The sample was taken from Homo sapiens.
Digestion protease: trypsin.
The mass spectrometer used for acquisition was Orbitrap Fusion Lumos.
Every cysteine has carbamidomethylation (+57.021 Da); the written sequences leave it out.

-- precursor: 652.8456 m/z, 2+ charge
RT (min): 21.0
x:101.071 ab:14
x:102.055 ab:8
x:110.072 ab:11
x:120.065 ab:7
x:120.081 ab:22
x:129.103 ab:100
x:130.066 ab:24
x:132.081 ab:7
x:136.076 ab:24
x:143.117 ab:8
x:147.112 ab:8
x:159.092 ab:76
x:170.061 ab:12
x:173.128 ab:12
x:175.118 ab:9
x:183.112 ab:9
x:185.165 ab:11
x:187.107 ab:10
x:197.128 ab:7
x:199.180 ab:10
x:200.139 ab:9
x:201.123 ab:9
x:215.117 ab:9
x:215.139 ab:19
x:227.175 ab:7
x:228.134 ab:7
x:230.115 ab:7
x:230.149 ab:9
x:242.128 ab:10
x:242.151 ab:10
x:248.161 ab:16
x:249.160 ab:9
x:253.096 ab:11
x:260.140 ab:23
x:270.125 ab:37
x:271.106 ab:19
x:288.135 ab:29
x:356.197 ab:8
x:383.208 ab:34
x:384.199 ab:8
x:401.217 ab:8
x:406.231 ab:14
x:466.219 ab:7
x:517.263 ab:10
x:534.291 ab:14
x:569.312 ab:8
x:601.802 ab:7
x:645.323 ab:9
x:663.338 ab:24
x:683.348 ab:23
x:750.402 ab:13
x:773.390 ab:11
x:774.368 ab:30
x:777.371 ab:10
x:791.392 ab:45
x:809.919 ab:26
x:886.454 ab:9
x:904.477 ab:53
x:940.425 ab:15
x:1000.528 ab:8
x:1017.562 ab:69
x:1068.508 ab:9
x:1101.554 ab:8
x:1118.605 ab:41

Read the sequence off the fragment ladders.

The neutral mass calculated from the precursor m/z 652.8456 and charge 2+ is 1303.677 Da.

The y series goes from the C-terminus, and its starting value is water plus a proton (19.018):
y1 120.065: +101.047 = T
y2 248.161: +128.096 = K
y4 406.231: +158.070 = a gap (could be A + S, or G + T, in either order)
y5 534.291: +128.060 = Q
y6 663.338: +129.047 = E
y7 791.392: +128.054 = Q
y8 904.477: +113.085 = L/I
y9 1017.562: +113.085 = L/I
y10 1118.605: +101.043 = T
Between the last y ion and the whole peptide (MH+): 186.08 = W

b ions read from the N-terminal end; the starting point is a proton (1.007):
b2 288.135: +287.128 = a gap (could be M + R, or T + W, in either order)
b3 401.217: +113.082 = L/I

Combined: WTLLQEQ(158.070 Da)KT. These steps give only the mass of each gap. L = Leu or Ile.

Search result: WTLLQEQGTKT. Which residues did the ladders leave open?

The gap of 158.070 is GT, calculated 158.069.
Its calculated mass is 1303.677 Da, and the precursor gives 1303.677.

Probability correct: 99%
Fragment annotation: {"y1": 120.065, "y2": 248.161, "y4": 406.231, "y5": 534.291, "y6": 663.338, "y7": 791.392, "y8": 904.477, "y9": 1017.562, "y10": 1118.605, "b2": 288.135, "b3": 401.217, "y1-H2O": 102.055, "y2-H2O": 230.149, "y5-NH3": 517.263, "y6-H2O": 645.323, "y7-H2O": 773.390, "y7-NH3": 774.368, "y9-NH3": 1000.528, "b2-H2O": 270.125, "b3-H2O": 383.208, "a2": 260.140, "internal TL-H2O": 197.128, "internal LL-CO": 199.180, "internal TL": 215.139, "internal LL": 227.175, "internal LQ": 242.151, "immonium Q": 101.071, "immonium W": 159.092}